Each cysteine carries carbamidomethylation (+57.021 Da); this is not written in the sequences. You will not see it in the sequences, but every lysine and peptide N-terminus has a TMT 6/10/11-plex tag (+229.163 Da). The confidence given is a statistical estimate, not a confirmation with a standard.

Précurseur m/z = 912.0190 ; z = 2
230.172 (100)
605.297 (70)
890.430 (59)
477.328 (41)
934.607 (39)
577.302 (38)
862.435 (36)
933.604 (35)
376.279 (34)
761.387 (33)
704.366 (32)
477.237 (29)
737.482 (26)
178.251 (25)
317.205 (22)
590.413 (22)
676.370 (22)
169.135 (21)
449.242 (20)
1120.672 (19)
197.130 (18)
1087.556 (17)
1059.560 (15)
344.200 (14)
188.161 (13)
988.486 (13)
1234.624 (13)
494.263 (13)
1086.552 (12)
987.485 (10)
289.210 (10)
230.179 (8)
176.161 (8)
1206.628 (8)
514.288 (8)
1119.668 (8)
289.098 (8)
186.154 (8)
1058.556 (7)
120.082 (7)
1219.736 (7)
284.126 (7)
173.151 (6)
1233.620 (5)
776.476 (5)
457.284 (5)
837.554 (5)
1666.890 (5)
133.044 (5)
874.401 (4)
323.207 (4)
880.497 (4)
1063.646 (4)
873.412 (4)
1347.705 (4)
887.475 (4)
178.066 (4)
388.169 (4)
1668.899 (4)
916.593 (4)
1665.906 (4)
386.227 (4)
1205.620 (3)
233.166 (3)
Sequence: SCQVGEPVFLTK (confidence 99%)
Mods: only the fixed ones
Calculated monoisotopic mass: 1822.0065 Da
Precursor error: +9.3 ppm
Explained intensity: 77%
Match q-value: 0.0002
Ion assignments:
376.279 → y1
477.328 → y2
590.413 → y3
737.482 → y4
933.604 → y6
1119.668 → y8
317.205 → b1
477.237 → b2
605.297 → b3
704.366 → b4
761.387 → b5
890.430 → b6
987.485 → b7
1086.552 → b8
1233.620 → b9
873.412 → b6-17
289.210 → a1
449.242 → a2
577.302 → a3
676.370 → a4
862.435 → a6
1058.556 → a8
169.135 → int. PV-28
197.130 → int. PV
284.126 → int. GEP
289.098 → int. CQ
344.200 → int. PVF
388.169 → int. CQV
457.284 → int. PVFL
120.082 → imm F
133.044 → imm C(cam)
230.172 → tag ion
934.607 → y6 iso1

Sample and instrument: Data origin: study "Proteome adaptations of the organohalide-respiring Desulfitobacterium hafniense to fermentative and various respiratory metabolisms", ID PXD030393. Species: Desulfitobacterium hafniense DCB-2. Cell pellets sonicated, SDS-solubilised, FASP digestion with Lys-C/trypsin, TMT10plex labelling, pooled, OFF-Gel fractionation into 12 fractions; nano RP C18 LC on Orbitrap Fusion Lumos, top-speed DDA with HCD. Experimental condition: strain: DCB-2; material: cells; extract: OFF-Gel peptide fraction; fraction: 07. The peptides come from proteins digested with trypsin. The spectra come from Orbitrap Fusion Lumos, and fragmentation was by HCD.